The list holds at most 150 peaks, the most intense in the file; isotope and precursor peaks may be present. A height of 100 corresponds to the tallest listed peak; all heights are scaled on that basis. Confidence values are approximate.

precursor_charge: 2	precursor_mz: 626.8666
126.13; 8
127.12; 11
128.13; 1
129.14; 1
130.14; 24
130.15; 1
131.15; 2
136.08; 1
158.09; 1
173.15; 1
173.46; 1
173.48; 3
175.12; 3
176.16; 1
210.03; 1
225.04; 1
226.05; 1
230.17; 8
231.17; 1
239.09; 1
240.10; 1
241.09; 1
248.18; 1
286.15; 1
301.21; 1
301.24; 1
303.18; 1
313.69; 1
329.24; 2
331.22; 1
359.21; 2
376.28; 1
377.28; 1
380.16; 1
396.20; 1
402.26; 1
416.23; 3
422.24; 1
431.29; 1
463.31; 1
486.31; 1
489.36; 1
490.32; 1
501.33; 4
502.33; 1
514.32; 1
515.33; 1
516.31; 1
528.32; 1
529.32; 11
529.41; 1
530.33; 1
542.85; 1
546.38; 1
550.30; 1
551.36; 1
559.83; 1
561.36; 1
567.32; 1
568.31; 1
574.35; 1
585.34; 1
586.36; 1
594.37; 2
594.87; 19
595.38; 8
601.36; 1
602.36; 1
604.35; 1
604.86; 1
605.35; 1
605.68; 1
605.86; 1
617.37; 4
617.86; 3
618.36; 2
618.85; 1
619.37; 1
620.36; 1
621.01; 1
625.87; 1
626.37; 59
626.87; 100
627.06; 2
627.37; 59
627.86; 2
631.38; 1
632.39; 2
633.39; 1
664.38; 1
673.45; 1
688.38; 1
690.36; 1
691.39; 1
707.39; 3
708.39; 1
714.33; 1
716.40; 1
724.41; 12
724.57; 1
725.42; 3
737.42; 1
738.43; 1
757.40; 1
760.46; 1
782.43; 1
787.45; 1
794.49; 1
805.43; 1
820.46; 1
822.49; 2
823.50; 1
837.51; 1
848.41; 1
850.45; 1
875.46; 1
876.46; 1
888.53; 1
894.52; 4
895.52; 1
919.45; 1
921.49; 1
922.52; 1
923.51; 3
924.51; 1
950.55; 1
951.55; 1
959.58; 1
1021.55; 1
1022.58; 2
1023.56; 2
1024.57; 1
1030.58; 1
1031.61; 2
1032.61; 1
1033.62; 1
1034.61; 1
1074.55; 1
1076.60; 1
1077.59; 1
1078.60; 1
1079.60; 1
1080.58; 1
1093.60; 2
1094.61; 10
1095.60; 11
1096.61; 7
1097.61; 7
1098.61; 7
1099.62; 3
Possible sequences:
1. [TMT6plex]-EGIPPVQQR	98%
Modifications: a TMT 6/10/11-plex tag on the N-terminus
Formula: C52[13C]4H94N15[15N]O16
Mass error: +3.8 ppm
Matched intensity: 56%
Backbone bonds with an ion: 6 of 8
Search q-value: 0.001
Species: Chlamydomonas reinhardtii
Neutral mass: 1251.719 Da
Assignments: precursor²⁺ (626.87), precursor²⁺ 13C (627.37), tag reporter (130.14), y6 (724.41), b3 (529.32), tag reporter (127.12), whole tag (230.17), tag reporter (126.13), y8 (894.52), a3 (501.33), b2 (416.23), y1 (175.12), y6 13C (725.42), precursor-H2O²⁺ (617.86), y6-NH3 (707.39), b6 (822.49), b1 (359.21), precursor-H2O²⁺ 13C (618.36), tag reporter (131.15), y8 13C (895.52), b3 13C (530.33), b8 (1078.60), b7 (950.55), tag reporter (128.13), b7 13C (951.55), y2-NH3 (286.15), a1 (331.22), internal PPVQQ (550.30), whole tag 13C (231.17), internal PPVQ (422.24), y6-NH3 13C (708.39), tag reporter (129.14), b8 13C (1079.60), a3 13C (502.33), y1-NH3 (158.09), y2 (303.18)

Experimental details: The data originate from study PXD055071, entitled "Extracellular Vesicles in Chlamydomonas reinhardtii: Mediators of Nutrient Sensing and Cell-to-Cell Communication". This sample is of Chlamydomonas reinhardtii origin. Recorded for this sample: material: extracellular vesicles from culture medium. Protease used: trypsin. Setup: Orbitrap Fusion, HCD.